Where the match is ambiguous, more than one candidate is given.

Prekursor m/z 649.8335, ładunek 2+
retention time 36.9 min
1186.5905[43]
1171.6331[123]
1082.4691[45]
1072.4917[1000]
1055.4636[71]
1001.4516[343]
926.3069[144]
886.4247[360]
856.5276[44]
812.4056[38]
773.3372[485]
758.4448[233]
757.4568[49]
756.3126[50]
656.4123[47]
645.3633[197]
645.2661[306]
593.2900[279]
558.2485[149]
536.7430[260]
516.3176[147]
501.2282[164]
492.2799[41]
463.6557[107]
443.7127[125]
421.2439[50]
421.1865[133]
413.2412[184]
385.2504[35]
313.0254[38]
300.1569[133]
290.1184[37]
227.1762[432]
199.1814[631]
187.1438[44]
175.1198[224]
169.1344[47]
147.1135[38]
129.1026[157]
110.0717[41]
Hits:
1. ILADIQSHMDR | secure
PTMs: none
Molecular formula: C54H91N17O18S
Precursor error: +5.8 ppm
Bond coverage: 8 of 10
Neutral mass: 1297.652 Da
Assigned peaks: [(110.07, "imm H"), (175.12, "y1"), (199.18, "a2"), (227.18, "b2"), (300.16, "LAD internal"), (413.24, "b4"), (421.19, "y3"), (443.71, "y7++"), (501.23, "y8++"), (536.74, "y9++"), (558.25, "y4"), (593.29, "y10++"), (756.31, "y6-NH3"), (773.34, "y6"), (886.42, "y7"), (1001.45, "y8"), (1055.46, "y9-NH3"), (1072.49, "y9")]

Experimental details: The sample derives from Homo sapiens. The data were collected using HCD fragmentation.